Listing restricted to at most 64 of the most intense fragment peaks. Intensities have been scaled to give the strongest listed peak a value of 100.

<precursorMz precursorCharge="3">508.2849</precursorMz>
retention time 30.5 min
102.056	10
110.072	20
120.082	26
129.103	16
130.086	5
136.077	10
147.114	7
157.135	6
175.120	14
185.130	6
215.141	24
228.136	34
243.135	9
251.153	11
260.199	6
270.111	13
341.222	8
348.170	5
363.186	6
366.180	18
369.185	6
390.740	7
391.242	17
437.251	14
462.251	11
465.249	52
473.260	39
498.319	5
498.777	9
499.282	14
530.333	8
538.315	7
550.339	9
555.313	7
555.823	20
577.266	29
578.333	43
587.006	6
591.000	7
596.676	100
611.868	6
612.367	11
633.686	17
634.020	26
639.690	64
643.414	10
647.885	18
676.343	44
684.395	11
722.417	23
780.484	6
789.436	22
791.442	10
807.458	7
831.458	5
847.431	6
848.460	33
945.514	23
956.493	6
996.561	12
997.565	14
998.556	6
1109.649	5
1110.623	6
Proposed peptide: HLDVLPGDVSVMLK - 99%
Modified residues: none | Formula: C68H115N17O20S | Calculated mass: 1521.8225 Da | Precursor mass error: +6.8 ppm | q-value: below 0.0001 | Precursor neutral mass: 1521.833 Da | Residues the ladder does not order: H1-L2, V9-V11
Explained peaks:
mz,ion
147.114,y1
260.199,y2
391.242,y3
791.442,y7
848.460,y8
945.514,y9
473.260,y9 2+
251.153,b2
366.180,b3
465.249,b4
578.333,b5
847.431,b8
129.103,y1-H2O
130.086,y1-NH3
684.395,y13-H2O 2+
348.170,b3-H2O
437.251,a4
550.339,a5
270.111,int. PGD
110.072,H immonium
Likely also present: GGLLVDVGMR (2+, m/z 508.78): y1 175.120, b3 228.136, b4 341.222, y3 363.186, y4 462.251, y7 789.436

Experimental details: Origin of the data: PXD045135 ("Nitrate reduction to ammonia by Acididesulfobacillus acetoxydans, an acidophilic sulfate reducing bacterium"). Organism: Acididesulfobacillus acetoxydans. Conditions of this sample: strain: DSM 29876; material: cells; medium: anoxic basal medium with glycerol and yeast extract; time: mid-exponential phase; treatment: nitrate as electron acceptor (20 mM nitrate). Proteolysis: trypsin. The mass spectrometer used was Orbitrap Exploris 480, with HCD as the fragmentation method.